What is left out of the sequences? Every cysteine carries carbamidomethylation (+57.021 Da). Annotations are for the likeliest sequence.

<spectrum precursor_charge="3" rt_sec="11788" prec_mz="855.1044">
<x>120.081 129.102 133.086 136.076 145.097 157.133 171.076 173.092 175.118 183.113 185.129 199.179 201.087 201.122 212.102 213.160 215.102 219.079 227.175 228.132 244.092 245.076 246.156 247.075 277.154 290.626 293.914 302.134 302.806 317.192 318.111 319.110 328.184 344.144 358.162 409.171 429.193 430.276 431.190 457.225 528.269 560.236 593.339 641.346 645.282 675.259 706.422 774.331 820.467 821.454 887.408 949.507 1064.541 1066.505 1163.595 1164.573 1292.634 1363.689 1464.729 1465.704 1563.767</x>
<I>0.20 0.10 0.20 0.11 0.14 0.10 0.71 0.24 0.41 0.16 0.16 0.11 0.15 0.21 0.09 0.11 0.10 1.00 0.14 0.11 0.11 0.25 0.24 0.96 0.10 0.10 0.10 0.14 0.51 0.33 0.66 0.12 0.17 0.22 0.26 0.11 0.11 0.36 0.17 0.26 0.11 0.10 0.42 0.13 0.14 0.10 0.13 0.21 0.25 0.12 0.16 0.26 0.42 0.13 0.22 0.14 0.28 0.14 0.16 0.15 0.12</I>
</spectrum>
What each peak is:
imm Y	136.08
int(TA-CO)	145.10
int(AL-CO)	157.13
int(TA)	173.09
y1	175.12
int(VT-H2O)	183.11
int(AL)	185.13
int(LI-CO)	199.18
int(AE)	201.09
int(VT)	201.12
int(VL)	213.16
int(DV)	215.10
a2	219.08
int(LI)	227.18
int(NL)	228.13
int(EN)	244.09
int(ED)	245.08
y2	246.16
b2	247.08
int(LY)	277.15
int(TAE)	302.13
y3	317.19
b3	318.11
int(DVL)	328.18
int(EDV)	344.14
int(LED)	358.16
y4	430.28
b4	431.19
int(LEDV)	457.23
b5	560.24
y5	593.34
b6	675.26
y6	706.42
b7	774.33
y7	820.47
b8	887.41
y8	949.51
y9	1064.54
y10	1163.60
y11	1292.63
y12	1363.69
y13	1464.73
What it could be:
1. DMALEDVLIVTAEVDENLYLAAR [99%]
PTMs: none | Chemical formula: C112H183N27O39S | Bonds covered: 20 of 22 | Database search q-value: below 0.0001 | Protein match: Large ribosomal subunit protein uL4 (rplD, B4F1I5) | Protein positions: 140-162 | Observed mass: 2562.291 Da | Stretches of unproven order: D1-M2, I9-V10

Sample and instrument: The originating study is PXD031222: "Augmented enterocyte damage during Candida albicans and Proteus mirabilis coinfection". The study covers Candida albicans and Proteus mirabilis HI4320. The sample: strain: HI4320; medium: KBM cell culture medium; treatment: none (unconditioned medium); time: 5 h. The digestion used trypsin. MS/MS acquired on Q Exactive HF.